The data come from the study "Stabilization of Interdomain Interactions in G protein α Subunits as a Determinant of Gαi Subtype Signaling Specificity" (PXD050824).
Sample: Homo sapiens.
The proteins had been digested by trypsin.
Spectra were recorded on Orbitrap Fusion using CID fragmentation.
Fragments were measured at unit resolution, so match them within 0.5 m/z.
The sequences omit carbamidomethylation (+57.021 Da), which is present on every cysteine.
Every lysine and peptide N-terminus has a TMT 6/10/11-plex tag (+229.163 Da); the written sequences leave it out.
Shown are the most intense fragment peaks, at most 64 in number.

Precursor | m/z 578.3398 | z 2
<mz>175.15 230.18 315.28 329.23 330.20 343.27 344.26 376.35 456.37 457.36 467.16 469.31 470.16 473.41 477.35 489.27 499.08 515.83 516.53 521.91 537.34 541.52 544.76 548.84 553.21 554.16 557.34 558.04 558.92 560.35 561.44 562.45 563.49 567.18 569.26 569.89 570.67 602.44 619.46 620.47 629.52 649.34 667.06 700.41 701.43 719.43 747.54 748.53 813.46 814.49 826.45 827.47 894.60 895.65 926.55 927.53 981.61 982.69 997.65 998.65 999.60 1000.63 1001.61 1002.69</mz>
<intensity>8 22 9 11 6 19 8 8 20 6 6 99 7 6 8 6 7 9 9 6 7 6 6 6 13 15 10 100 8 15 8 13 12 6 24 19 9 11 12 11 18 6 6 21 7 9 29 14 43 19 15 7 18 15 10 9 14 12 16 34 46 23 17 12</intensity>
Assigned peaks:
* 175.15 = y1
* 537.34 = y4
* 700.41 = y5
* 813.46 = y6
* 343.27 = b1
* 456.37 = b2
* 619.46 = b3
* 747.54 = b4
* 894.60 = b5
* 981.61 = b6
* 315.28 = a1
* 569.26 = precursor-H2O^2
* 457.36 = b2 iso1
* 701.43 = y5 iso1
* 748.53 = b4 iso1
* 814.49 = y6 iso1
Peptide candidates:
  ILYQFSR [confident, 98%]
Modifications: only the fixed ones | Elemental formula: C52[13C]4H87N12[15N]O13 | Precursor mass error: -0.0 ppm | Matched intensity: 27% | Backbone bonds with an ion: 6 of 6